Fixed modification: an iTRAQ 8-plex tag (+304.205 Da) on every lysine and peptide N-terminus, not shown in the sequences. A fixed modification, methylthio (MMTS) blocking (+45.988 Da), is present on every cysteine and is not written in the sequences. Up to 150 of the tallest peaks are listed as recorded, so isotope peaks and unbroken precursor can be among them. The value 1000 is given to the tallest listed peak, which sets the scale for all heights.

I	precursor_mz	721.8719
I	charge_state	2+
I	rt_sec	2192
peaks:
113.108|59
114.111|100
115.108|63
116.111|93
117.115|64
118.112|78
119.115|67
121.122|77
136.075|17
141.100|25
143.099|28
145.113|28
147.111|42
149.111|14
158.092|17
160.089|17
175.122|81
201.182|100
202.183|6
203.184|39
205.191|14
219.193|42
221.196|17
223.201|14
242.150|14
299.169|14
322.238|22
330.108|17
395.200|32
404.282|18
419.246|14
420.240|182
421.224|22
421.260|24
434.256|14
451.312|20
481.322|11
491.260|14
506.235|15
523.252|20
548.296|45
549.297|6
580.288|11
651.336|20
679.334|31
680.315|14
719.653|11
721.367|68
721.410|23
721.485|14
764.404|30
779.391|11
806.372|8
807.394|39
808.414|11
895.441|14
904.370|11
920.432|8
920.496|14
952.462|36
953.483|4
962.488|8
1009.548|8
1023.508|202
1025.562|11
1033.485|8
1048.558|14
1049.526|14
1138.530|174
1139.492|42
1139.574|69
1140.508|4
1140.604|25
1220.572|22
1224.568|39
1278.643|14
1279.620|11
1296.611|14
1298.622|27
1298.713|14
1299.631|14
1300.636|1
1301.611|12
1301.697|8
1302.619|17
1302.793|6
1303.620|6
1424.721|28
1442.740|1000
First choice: DAGMQLQGYR
Match probability: 0.99
Close rivals: nothing close
Mods: only the fixed ones
Elemental formula: C54[13C]7H99N18[15N]O19S
Precursor mass error: +0.1 ppm
Explained intensity: 63%
Backbone bonds with an ion: 8 of 9
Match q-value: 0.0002
Observed mass: 1441.729 Da
Residues the ladder does not order: G8-Y9
Identified fragments: reporter ion at 113.11; reporter ion at 114.11; reporter ion at 115.11; reporter ion at 116.11; reporter ion at 117.12; reporter ion at 118.11; reporter ion at 119.12; reporter ion at 121.12; Y immonium at 136.08; y1-NH3 at 158.09; y1 at 175.12; int(LQG) at 299.17; y3 at 395.20; b1 at 420.24; y4-NH3 at 506.24; y4 at 523.25; b3 at 548.30; b3 M+1 at 549.30; b4 at 679.33; y6 at 764.40; b5 at 807.39; y7 at 895.44; b6 at 920.50; y8 at 952.46; y9 at 1023.51; b7 at 1048.56; precursor at 1442.74

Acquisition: The sample was taken from Homo sapiens. The sample: strain: Calu-3; material: cells. The protease used was trypsin. Acquired on TripleTOF 5600.